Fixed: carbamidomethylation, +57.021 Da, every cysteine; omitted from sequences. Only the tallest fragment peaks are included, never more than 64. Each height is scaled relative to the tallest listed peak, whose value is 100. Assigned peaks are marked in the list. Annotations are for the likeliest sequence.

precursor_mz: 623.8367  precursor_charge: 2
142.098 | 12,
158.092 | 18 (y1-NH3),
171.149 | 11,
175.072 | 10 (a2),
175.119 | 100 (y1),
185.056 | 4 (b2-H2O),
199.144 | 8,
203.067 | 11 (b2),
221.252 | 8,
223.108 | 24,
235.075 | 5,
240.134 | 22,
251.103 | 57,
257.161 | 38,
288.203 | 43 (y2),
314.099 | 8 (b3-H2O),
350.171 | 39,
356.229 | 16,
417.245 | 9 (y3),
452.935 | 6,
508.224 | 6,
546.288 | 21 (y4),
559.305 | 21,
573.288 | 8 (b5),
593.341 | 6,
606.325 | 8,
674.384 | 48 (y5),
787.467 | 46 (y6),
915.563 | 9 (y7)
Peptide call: DSEKLKEEIR
Certainty: 0.99
Modified residues: none; Molecular formula: C52H91N15O20; Precursor mass error: +1.9 ppm; Backbone bonds with an ion: 8 of 9; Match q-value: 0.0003; Protein: Apolipoprotein A-IV (APOA4, F6RZ27); Protein positions: 97-106; Observed mass: 1245.659 Da; Order not shown by the fragments: D1-S2

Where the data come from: Derived from Equus caballus. The sample: material: synovial fluid; health: healthy; collection: post mortem, abattoir; extract: ProteoMiner low-abundance protein enrichment, on-bead tryptic digest. The peptides come from proteins digested with trypsin. What were the spectra measured on? Q Exactive.